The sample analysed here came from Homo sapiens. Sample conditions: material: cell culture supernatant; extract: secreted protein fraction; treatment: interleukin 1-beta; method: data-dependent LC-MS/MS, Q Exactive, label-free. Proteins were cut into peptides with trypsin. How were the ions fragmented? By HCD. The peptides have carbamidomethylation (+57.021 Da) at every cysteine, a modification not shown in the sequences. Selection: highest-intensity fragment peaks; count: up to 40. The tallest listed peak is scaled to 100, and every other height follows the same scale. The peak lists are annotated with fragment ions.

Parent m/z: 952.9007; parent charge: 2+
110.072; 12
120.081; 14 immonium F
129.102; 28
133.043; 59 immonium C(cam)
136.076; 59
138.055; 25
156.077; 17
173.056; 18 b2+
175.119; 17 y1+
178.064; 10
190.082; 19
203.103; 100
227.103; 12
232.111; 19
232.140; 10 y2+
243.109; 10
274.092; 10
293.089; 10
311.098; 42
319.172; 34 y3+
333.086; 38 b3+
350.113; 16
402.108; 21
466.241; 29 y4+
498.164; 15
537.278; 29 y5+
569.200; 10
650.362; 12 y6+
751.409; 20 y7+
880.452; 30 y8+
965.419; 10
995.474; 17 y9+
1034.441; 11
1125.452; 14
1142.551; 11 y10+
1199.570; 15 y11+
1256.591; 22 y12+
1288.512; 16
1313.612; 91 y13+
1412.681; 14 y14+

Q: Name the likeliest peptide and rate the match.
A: N(+0.98)GCCVGGGFDETLAFSGR, 99%

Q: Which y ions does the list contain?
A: y1, y2, y3, y4, y5, y6, y7, y8, y9, y10, y11, y12, y13 and y14.

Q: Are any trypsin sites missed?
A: No, none.